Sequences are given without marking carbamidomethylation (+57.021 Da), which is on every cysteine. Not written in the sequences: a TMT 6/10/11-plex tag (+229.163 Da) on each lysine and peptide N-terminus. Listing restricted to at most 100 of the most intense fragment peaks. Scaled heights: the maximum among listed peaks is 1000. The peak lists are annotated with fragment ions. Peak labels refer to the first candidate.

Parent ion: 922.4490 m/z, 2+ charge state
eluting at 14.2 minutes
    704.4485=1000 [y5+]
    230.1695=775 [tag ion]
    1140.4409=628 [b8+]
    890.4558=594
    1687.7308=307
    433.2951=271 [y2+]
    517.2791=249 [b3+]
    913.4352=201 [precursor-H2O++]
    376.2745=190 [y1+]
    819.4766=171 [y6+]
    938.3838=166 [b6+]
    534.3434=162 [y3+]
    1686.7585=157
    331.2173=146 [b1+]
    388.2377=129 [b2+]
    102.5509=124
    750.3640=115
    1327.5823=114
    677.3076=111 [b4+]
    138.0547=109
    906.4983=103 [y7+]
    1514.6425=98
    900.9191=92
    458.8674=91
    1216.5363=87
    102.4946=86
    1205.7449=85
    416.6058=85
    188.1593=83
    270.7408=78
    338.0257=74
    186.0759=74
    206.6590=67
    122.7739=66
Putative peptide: TGECTCSN[Deamidated]GLTGK
Confidence in the match: 99%
PTMs: deamidation on N8 | Matched intensity: 62% | Bonds covered: 10 of 12 | Protein: Laminin subunit alpha-5 (LAMA5, A0A8V0ZTP1) | Taxon: Gallus gallus | Precursor neutral mass: 1842.883 Da | Order taken from the database: T5-C6, G9-L10

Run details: The origin of the sample is Gallus gallus. Conditions of this sample: strain: specific-pathogen-free chicken; material: bursa of Fabricius; fraction: 5. The digestion used trypsin. For these measurements the instrument was Q Exactive Plus and fragmentation was done by HCD.